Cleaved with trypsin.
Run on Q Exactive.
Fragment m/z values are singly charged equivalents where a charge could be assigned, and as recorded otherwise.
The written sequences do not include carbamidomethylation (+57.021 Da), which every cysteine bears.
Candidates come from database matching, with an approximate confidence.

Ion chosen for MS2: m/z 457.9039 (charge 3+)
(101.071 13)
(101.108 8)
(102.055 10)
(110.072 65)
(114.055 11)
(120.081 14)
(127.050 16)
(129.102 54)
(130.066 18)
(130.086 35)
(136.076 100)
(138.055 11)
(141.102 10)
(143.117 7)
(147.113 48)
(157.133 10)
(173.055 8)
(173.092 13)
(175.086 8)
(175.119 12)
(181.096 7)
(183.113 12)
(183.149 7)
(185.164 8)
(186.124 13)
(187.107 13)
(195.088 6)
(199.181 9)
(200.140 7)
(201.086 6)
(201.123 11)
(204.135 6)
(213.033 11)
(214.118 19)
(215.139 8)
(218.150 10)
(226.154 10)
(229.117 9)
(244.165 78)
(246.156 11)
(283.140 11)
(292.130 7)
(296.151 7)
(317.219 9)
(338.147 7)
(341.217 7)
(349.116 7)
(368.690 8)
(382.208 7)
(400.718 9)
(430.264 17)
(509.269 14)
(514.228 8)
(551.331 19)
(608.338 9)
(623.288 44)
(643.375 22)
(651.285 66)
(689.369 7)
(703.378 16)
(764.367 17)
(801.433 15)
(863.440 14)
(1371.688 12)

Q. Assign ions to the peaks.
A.
ion	m/z
imm(Y)	136.08
b5	651.29
imm(H)	110.07
y1-H2O	129.10
y1	147.11
a5	623.29
y1-NH3	130.09
b6	764.37
b7	863.44
y4	509.27
imm(Q)	101.07
y2-NH3	201.12
b1	114.06
imm(E)	102.06
y2	218.15
y5	608.34
b4	514.23
imm(K)	101.11
y2-H2O	200.14
a2	201.09

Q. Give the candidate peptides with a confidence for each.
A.
  (ac)-ADREHLVYQAK, secure, 99%

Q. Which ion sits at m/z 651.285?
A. The peak at m/z 651.285 is the ion b5, which here means the first 5 residues (ADREH), charge 1+.

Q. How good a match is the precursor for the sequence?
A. The calculated m/z is 457.9054, so the error is -3.2 ppm.

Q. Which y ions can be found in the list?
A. y1, y2, y4 and y5.